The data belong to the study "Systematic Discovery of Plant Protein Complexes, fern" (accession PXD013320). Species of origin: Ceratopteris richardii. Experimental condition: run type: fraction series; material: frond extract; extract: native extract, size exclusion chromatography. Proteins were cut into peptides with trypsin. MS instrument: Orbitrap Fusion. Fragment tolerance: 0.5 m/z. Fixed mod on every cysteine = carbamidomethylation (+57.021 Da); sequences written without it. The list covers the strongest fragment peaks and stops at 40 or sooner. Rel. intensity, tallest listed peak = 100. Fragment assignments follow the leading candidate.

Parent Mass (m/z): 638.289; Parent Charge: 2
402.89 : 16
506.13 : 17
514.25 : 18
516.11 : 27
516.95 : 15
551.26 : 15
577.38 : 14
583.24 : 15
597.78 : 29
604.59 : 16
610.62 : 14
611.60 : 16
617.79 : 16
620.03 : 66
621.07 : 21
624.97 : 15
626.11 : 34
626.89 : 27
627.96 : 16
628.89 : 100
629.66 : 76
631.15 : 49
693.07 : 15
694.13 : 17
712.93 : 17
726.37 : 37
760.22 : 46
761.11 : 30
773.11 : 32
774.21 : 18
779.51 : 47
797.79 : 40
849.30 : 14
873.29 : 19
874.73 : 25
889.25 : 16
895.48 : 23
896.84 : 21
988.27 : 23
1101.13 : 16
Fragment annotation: 402.89: b4 | 516.11: y4 | 628.89: p-H2O++ | 631.15: y5 | 760.22: y6 | 873.29: y7 | 889.25: b8 | 988.27: y8
Assignment: GDDDLEDEIVR - 99%
Molecular formula: C51H82N14O24; Matched intensity: 27%; Protein: FAD-binding PCMH-type domain-containing protein (KP509_30G042100, A0A8T2R1R1); Location: 233-243; Observed mass: 1274.563 Da; Order not shown by the fragments: G1-D3, I9-R11